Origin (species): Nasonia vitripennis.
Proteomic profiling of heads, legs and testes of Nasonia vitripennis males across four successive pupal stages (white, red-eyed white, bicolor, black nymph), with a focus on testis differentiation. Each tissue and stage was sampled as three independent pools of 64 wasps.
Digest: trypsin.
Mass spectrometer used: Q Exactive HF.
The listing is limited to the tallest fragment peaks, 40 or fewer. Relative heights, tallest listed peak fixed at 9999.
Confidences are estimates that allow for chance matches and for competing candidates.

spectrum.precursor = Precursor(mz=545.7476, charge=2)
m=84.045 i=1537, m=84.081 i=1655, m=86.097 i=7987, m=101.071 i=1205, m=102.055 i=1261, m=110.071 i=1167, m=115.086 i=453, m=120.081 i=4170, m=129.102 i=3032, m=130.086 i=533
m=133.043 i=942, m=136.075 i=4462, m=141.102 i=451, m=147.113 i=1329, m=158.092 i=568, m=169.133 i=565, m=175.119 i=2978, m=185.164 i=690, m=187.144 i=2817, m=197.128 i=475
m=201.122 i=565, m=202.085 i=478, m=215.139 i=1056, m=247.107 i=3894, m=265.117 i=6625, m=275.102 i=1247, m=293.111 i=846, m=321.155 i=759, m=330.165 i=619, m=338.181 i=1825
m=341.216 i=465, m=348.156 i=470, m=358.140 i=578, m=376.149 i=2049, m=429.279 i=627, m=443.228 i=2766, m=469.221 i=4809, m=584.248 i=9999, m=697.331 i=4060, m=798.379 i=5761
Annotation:
84.045 → E-H2O immonium
86.097 → L/I immonium
102.055 → a1
136.075 → Y immonium
158.092 → y1-NH3
175.119 → y1
187.144 → int TL-CO
197.128 → int TL-H2O
215.139 → int TL
265.117 → a2
275.102 → b2-H2O
293.111 → b2
321.155 → y2-NH3
330.165 → int TLD
338.181 → y2
376.149 → b3-H2O
469.221 → y3
584.248 → y4
697.331 → y5
798.379 → y6
Proposed peptide: EYTLDMYR
Est. probability: 0.99
Not ruled out: n/a
PTMs: none
Chemical formula: C48H71N11O16S
Theoretical neutral mass: 1089.4801 Da
Mass error: +0.5 ppm
Share of listed intensity explained: 70%
Bonds covered: 6 of 7
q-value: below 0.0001
Residues whose order the peaks leave open: E1-Y2